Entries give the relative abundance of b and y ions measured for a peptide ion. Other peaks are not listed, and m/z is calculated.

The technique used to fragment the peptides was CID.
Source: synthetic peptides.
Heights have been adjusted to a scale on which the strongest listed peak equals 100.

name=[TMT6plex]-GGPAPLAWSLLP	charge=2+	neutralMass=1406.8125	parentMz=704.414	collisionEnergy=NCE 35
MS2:
229.155 : 25 (y2+); 512.303 : 25 (b4+); 609.356 : 12 (b5+); 615.350 : 25 (y5+); 686.387 : 100 (y6+); 793.477 : 37 (b7+); 979.556 : 25 (b8+); 1179.672 : 75 (b10+); 1292.756 : 12 (b11+)

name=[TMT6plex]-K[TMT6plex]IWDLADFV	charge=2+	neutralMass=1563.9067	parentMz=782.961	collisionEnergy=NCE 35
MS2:
501.313 : 66 (b4++); 557.855 : 10 (b5++); 587.428 : 5 (b1+); 593.373 : 21 (b6++); 650.887 : 100 (b7++); 700.512 : 3 (b2+); 724.421 : 48 (b8++); 886.591 : 2 (b3+); 1001.618 : 4 (b4+); 1114.703 : 2 (b5+);
1185.740 : 2 (b6+); 1300.767 : 2 (b7+)

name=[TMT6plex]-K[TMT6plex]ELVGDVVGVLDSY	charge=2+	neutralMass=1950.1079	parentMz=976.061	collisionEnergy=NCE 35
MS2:
497.224 : 2 (y4+); 587.428 : 3 (b1+); 596.293 : 1 (y5+); 600.374 : 35 (b7++); 649.908 : 29 (b8++); 653.314 : 2 (y6+); 678.419 : 100 (b9++); 716.471 : 6 (b2+); 727.953 : 81 (b10++); 752.383 : 21 (y7+);
784.495 : 31 (b11++); 829.555 : 7 (b3+); 842.008 : 80 (b12++); 851.451 : 3 (y8+); 885.524 : 46 (b13++); 928.623 : 13 (b4+); 966.478 : 5 (y9+); 985.645 : 2 (b5+); 1100.672 : 25 (b6+); 1199.740 : 17 (b7+);
1298.808 : 24 (b8+); 1355.830 : 5 (b9+); 1454.898 : 9 (b10+)